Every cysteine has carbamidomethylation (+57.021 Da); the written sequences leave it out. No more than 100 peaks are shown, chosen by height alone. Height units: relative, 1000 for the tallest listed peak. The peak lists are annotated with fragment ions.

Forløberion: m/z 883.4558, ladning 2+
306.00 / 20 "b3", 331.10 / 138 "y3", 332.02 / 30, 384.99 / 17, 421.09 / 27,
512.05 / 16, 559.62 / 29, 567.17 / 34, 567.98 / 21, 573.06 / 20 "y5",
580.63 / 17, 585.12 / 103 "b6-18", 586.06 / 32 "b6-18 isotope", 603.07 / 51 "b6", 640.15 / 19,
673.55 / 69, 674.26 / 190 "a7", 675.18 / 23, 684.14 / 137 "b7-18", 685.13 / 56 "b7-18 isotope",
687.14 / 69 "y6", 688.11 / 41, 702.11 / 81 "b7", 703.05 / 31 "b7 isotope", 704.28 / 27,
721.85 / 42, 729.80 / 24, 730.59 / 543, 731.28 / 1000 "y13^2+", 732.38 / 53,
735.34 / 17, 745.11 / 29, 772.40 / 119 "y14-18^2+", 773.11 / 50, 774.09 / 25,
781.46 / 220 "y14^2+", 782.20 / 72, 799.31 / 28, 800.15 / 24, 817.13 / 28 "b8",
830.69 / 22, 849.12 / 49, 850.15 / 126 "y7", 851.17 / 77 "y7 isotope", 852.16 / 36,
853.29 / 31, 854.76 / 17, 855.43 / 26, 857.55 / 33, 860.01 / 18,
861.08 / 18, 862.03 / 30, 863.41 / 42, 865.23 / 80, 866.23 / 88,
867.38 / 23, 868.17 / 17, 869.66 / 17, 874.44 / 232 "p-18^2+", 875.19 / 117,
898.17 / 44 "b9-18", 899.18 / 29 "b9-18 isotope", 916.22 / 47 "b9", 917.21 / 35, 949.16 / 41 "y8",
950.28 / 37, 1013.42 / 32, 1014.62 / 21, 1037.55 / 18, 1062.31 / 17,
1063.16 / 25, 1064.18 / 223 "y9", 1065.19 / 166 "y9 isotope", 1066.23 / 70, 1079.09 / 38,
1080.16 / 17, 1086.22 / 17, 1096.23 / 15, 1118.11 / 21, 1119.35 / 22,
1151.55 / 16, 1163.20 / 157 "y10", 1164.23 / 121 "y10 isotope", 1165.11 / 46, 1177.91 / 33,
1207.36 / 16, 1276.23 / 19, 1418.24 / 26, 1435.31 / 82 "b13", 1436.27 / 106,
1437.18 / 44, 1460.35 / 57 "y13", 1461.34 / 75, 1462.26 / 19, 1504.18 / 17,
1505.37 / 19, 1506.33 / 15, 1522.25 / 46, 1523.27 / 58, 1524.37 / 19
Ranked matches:
  GFTPSLVDVYNELSPK [99%]
Modifications: none; Formula: C81H124N18O26; Mass error: +2.1 ppm; Bonds covered: 9 of 15; Precursor neutral mass: 1764.897 Da

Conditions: Protease for the digest: trypsin. Dissociation method: CID. Fragments were measured at unit resolution, so match them within 0.5 m/z.